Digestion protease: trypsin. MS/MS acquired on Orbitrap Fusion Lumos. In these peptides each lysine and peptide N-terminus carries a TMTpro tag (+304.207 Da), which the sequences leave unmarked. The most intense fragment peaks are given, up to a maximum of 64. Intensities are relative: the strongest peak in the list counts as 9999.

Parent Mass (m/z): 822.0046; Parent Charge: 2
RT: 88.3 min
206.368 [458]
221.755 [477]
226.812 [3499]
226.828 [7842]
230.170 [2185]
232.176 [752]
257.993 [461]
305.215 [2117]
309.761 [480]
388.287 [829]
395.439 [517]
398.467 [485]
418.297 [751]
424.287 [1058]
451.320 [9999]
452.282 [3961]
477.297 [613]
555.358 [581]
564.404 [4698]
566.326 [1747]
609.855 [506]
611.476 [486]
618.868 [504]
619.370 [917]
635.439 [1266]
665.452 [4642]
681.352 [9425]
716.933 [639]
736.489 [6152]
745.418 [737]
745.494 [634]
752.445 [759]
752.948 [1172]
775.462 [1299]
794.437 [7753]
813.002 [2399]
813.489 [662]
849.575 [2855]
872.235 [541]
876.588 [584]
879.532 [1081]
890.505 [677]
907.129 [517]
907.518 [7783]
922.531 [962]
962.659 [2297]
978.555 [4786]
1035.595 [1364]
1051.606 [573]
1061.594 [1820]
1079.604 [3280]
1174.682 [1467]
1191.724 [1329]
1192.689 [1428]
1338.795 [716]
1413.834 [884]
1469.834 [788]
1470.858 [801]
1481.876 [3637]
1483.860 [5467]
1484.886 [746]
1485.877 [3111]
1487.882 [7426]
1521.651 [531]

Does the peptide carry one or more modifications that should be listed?
Negative.

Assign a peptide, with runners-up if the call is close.
FNDLLATLK (99%)

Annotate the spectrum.
305.215 = intact tag, 424.287 = a1, 451.320 = y1, 452.282 = b1, 564.404 = y2, 566.326 = b2, 665.452 = y3, 681.352 = b3, 736.489 = y4, 794.437 = b4, 813.002 = p-18^2+, 813.489 = p-17^2+, 849.575 = y5, 879.532 = a5, 907.518 = b5, 962.659 = y6, 978.555 = b6, 1051.606 = a7, 1061.594 = b7-18, 1079.604 = b7, 1174.682 = b8-18, 1191.724 = y8, 1192.689 = b8

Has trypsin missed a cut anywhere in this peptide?
No missed cleavages.

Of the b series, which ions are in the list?
b1, b2, b3, b4, b5, b6, b7 and b8.